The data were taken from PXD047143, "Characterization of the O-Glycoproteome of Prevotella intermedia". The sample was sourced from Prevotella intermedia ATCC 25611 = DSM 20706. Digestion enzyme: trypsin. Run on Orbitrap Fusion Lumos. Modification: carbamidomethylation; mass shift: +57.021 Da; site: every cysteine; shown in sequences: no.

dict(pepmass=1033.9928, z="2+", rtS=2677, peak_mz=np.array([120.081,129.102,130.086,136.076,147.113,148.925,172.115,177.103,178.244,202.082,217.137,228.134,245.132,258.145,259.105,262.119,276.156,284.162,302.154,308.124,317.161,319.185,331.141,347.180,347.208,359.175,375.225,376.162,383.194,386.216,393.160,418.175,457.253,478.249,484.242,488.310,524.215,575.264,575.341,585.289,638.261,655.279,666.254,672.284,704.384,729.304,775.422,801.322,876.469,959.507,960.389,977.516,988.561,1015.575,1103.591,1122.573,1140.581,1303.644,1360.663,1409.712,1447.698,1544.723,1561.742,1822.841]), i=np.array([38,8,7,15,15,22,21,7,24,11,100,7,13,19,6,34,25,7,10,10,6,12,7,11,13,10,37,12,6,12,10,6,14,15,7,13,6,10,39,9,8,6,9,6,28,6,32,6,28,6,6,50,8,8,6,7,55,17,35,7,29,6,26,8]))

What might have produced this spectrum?
MIGGFNSGYYTTAESIVEK, probability 0.99

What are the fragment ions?
147.113  y1
276.156  y2
375.225  y3
488.310  y4
575.341  y5
704.384  y6
775.422  y7
876.469  y8
977.516  y9
1140.581  y10
1303.644  y11
1360.663  y12
1447.698  y13
1561.742  y14
1822.841  y17
245.132  b2
302.154  b3
359.175  b4
129.102  y1-H2O
130.086  y1-NH3
258.145  y2-H2O
959.507  y9-H2O
1122.573  y10-H2O
1544.723  y14-NH3
217.137  a2
202.082  int(NS)
228.134  int(IGG)
259.105  int(NSG)
262.119  int(FN)
308.124  int(SGY)
376.162  int(GGFN)
120.081  Imm-F
136.076  Imm-Y